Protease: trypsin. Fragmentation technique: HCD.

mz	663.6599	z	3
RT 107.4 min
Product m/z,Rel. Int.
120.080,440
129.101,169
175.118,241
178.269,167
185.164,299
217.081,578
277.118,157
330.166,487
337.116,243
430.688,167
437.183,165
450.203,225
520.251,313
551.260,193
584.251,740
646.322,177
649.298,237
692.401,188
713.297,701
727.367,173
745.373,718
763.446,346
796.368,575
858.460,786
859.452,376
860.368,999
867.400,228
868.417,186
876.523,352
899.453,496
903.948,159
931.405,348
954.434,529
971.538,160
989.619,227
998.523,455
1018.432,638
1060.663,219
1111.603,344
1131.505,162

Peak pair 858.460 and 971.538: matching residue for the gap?
The residue mass of leucine or isoleucine (L/I) is 113.084, which matches the gap of 113.078.

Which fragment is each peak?
175.12 -> y1 +R, 437.18 -> y3 +M[Oxidation]D, 584.25 -> y4 +F, 713.30 -> y5 +E, 860.37 -> y6 +F, 430.69 -> y6^2, 931.41 -> y7 +A, 1018.43 -> y8 +S, 1131.51 -> y9 +L, 745.37 -> b7, 858.46 -> b8 +I, 971.54 -> b9 +L, 520.25 -> y4-CH4SO, 649.30 -> y5-CH4SO, 796.37 -> y6-CH4SO, 867.40 -> y7-CH4SO, 954.43 -> y8-CH4SO, 727.37 -> b7-H2O, 1111.60 -> b11-H2O, 217.08 -> internal SE, 277.12 -> internal FE, 330.17 -> internal SEL, 120.08 -> immonium F

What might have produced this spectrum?
AKSELSEILSAFEFM[Oxidation]DR (99%)

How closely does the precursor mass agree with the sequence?
Calculated m/z 663.6593 implies an error of +0.9 ppm.

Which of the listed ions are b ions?
b7, b8 and b9.